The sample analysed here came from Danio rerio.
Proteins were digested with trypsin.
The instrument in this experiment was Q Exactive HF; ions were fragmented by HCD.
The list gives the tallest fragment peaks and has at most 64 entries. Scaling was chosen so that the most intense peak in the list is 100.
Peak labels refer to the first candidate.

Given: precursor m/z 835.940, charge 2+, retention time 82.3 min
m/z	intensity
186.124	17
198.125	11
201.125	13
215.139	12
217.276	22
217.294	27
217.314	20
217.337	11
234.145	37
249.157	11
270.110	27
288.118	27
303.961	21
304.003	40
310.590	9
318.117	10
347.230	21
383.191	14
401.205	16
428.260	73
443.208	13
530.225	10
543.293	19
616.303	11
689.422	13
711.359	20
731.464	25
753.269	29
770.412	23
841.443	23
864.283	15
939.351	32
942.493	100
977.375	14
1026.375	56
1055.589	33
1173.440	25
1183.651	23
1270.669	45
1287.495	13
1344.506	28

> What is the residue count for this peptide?
Residues: 16.

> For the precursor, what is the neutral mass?
1669.865 Da, i.e. (m/z − 1.00728) × 2.

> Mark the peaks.
y4 at 428.260, y5 at 543.293, y7 at 770.412, y8 at 841.443, y9 at 942.493, y10 at 1055.589, y11 at 1183.651, y12 at 1270.669, b3 at 288.118, b4 at 401.205, b6 at 616.303, b3-H2O at 270.110, b4-H2O at 383.191, b7-H2O at 711.359, int. TL at 215.139

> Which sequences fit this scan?
DATLSQITANIDPVGR
Est. probability: 99%

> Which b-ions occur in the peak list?
b3, b4 and b6.

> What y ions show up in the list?
y4, y5, y7, y8, y9, y10, y11 and y12.

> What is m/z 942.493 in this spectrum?
The ion y9 accounts for m/z 942.493: the last 9 residues (TANIDPVGR), charge 1+.

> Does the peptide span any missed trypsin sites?
No.